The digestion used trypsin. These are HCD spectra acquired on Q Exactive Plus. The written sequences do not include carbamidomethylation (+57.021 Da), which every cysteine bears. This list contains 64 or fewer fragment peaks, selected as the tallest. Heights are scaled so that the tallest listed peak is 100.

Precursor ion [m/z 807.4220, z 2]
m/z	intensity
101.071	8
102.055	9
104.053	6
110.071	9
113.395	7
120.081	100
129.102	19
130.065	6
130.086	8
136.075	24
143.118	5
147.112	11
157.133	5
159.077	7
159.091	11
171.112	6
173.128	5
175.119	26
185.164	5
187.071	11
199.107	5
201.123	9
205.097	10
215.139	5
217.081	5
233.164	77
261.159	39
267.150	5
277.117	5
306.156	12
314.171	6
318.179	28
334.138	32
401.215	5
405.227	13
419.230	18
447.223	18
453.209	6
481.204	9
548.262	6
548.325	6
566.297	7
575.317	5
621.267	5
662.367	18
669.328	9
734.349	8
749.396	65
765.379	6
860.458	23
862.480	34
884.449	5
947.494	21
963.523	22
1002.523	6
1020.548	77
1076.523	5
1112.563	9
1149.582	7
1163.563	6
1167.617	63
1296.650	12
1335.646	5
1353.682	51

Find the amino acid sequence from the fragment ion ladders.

Since the precursor at m/z 807.4220 has charge 2+, its neutral mass is 1612.829 Da.

Starting from water plus a proton (19.018), the y series reads from the C-terminus:
y1 175.119: +156.101 = R
y2 306.156: +131.037 = M
y3 405.227: +99.071 = V
y(n) 662.367: +257.140 = a gap that may be E + K, or R + T (this step gives no order)
y(n) 749.396: +87.029 = S
y(n) 862.480: +113.084 = L/I
y(n) 963.523: +101.043 = T
y(n) 1020.548: +57.025 = G
y(n) 1167.617: +147.069 = F
y(n) 1296.650: +129.033 = E
y(n) 1353.682: +57.032 = G
Remainder from the last y ion to MH+: 260.15 = a gap that may be F + L/I (this step gives no order)

b ladder as read from the N-terminus, with a proton (1.007) as the base:
b2 261.159: +260.152 = a gap that may be F + L/I (this step gives no order)
b3 318.179: +57.020 = G
b4 447.223: +129.044 = E

Reading, N- to C-terminus: [gap 260.152]GEFGTLS[gap 257.140]VMR (unresolved stretches are given as masses). Any L could be I.

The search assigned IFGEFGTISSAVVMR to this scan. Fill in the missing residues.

IF accounts for the 260.152 gap (calc. 260.152).
SAV accounts for the 257.140 gap (calc. 257.138).
Peptide mass: 1612.828 Da (calculated).

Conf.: 99%
Interpreted peaks: immonium E 102.055, immonium M 104.053, immonium F 120.081, int AV-CO 143.118, int GT 159.077, int AV 171.112, int IS-CO 173.128, y1 175.119, int GE 187.071, int IS 201.123, int FG 205.097, int TI 215.139, a2 233.164, b2 261.159, int EF 277.117, y2 306.156, b3 318.179, int FGE 334.138, y3 405.227, a4 419.230, b4 447.223, int FGEF 481.204, y6 662.367, b7-H2O 734.349, y7 749.396, y8 862.480, y9 963.523, y10 1020.548, y11 1167.617, y12 1296.650, y13 1353.682